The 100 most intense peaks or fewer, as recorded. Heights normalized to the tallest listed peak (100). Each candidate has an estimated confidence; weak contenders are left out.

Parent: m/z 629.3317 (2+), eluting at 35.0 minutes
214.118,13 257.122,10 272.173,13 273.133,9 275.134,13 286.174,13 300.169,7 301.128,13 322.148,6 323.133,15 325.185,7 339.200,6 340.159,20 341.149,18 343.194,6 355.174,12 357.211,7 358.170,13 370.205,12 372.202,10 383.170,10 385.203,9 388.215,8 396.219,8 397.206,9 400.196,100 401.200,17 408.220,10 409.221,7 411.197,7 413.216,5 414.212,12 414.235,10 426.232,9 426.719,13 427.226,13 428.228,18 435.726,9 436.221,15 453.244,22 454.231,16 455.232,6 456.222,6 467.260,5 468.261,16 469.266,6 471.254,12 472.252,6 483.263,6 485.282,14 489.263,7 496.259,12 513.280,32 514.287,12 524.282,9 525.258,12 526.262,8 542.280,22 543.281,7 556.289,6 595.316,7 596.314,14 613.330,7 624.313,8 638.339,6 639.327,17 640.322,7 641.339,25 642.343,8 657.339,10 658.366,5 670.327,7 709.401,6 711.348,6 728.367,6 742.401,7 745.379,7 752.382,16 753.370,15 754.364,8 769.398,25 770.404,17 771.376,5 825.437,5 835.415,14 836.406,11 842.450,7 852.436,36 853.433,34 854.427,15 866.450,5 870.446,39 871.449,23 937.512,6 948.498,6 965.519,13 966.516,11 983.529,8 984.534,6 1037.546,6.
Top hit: RDAGRGGVAWGR (confidence 0.80)
Ion assignments: 383.170 [b4-NH3]; 385.203 [b8²⁺]; 400.196 [b4]; 401.200 [b4+i]; 489.263 [y4]; 542.280 [b11²⁺]; 556.289 [b5]; 595.316 [b6-H2O]; 670.327 [b7]; 752.382 [b8-NH3]; 769.398 [b8]; 770.404 [b8+i]

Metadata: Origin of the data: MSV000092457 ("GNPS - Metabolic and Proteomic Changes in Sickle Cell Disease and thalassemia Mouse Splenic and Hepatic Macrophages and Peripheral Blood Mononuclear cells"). The sample material stems from Mus musculus. Recorded for this sample: material: spleen macrophages; health: beta-thalassemia; genotype: Hbbth3/+ (heterozygous beta1/beta2 globin deletion). Cleaved with trypsin. The instrument used was timsTOF Pro 2.